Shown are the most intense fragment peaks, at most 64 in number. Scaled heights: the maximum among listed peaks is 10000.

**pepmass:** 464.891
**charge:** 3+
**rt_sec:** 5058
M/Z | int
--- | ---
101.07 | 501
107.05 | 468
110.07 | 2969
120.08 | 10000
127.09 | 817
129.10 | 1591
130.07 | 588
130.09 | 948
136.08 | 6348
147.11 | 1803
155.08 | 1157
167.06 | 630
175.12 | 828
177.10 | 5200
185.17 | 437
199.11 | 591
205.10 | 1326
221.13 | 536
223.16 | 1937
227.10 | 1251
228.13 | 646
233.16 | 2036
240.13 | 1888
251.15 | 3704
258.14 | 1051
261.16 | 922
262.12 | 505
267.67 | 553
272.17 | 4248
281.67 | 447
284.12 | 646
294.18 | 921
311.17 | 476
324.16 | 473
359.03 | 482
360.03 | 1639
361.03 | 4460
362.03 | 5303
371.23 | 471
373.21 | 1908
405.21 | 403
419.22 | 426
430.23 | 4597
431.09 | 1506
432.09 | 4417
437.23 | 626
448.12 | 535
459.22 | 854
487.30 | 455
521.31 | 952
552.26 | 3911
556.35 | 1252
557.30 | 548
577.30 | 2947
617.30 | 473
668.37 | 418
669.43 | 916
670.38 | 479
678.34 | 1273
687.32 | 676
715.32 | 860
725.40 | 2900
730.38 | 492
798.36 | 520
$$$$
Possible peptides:
- HLWDYTFGPEK, probability 0.99
PTMs: none | Molecular formula: C67H89N15O18 | Share of listed intensity explained: 56% | Backbone bonds with an ion: 8 of 10 | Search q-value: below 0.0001 | Species: Homo sapiens | Measured neutral mass: 1391.651 Da
Marked peaks: 147.11 y1 +K, 373.21 y3 +PE, 430.23 y4 +G, 577.30 y5 +F, 678.34 y6 +T, 251.15 b2 +HL, 437.23 b3 +W, 552.26 b4 +D, 715.32 b5 +Y, 129.10 y1-H2O, 130.09 y1-NH3, 258.14 y2-H2O, 419.22 b3-H2O, 798.36 b6-H2O, 223.16 a2, 459.22 precursor-NH3+++, 127.09 GP-CO internal, 155.08 GP internal, 177.10 FG-CO internal, 199.11 PE-CO internal, 205.10 FG internal, 227.10 PE internal, 284.12 GPE internal, 110.07 imm. H, 120.08 imm. F, 136.08 imm. Y

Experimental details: Sample species: Homo sapiens. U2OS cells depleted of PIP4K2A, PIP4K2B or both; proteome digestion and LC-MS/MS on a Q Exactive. Sample conditions: strain: U2OS; material: cells. The proteins underwent trypsin digestion. Acquired on Q Exactive.